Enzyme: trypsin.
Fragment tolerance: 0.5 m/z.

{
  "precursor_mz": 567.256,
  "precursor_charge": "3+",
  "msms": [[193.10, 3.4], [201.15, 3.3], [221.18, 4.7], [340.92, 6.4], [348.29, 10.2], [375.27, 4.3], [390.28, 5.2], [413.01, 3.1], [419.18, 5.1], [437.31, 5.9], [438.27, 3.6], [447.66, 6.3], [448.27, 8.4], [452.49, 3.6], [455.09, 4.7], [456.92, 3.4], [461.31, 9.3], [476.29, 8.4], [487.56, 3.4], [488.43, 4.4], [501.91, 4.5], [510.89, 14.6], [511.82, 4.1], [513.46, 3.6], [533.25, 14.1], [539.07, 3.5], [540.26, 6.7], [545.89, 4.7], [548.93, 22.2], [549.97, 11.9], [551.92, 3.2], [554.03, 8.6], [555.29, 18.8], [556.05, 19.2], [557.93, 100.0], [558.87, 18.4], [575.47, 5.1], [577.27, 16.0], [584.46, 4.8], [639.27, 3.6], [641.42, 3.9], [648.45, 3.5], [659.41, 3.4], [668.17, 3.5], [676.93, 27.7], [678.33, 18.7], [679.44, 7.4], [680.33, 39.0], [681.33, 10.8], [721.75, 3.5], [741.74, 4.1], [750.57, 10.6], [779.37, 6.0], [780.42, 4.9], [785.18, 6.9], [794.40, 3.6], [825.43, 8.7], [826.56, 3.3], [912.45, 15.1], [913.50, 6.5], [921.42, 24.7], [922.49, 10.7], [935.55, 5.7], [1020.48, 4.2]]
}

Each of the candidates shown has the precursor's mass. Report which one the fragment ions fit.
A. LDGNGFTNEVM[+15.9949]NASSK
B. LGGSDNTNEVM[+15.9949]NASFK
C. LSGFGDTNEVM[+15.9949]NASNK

The answer is C, LSGFGDTNEVM[+15.9949]NASNK.

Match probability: 99%
Marked peaks: y(6) 680.33 | b(13)^2 676.93 | b(9) 921.42 | b(7) 678.33 | b(6) 577.27 | b(10)^2 510.89 | y(5) 533.25 | y(6) isotope 681.33 | b(9) isotope 922.49 | y(14)^2 750.57 | y(3) 348.29 | b(9)^2 461.31 | b(7) isotope 679.44 | y(7) 779.37 | y(4) 419.18 | b(11)^2 584.46 | b(10) 1020.48 | b(12)^2 641.42 | y(12)^2 648.45 | y(13)^2 721.75 | b(2) 201.15